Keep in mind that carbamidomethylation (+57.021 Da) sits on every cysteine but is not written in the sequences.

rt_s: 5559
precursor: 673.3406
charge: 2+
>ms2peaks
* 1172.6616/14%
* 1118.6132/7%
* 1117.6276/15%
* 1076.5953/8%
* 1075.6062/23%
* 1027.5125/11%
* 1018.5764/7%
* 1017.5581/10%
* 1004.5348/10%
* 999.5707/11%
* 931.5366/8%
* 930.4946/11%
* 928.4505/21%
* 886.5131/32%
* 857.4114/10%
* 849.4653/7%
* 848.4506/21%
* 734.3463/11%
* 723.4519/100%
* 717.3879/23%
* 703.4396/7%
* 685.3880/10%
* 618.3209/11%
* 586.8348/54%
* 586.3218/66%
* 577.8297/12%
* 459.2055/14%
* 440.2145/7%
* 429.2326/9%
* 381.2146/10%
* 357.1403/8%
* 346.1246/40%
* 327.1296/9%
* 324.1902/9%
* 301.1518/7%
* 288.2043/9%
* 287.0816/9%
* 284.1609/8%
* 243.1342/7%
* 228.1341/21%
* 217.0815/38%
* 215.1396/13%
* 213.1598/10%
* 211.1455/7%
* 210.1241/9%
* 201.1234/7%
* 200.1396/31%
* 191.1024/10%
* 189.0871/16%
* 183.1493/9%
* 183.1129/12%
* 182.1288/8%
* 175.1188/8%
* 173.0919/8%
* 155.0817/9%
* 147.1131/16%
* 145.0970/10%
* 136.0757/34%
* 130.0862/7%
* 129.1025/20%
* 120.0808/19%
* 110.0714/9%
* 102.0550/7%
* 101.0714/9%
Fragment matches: y2 +TA at 191.1024 | b8 at 857.4114 | b9 +A at 928.4505 | b10 +V at 1027.5125 | y2-H2O at 173.0919 | y3-H2O at 301.1518 | immonium Q at 101.0714 | immonium H at 110.0714 | immonium F at 120.0808
Hits:
  HLGSLFSDAVQTA (likely, 65%)
  other (unlikely, 35%)

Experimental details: Protein digestion was performed with trypsin. Ions fragmented via HCD.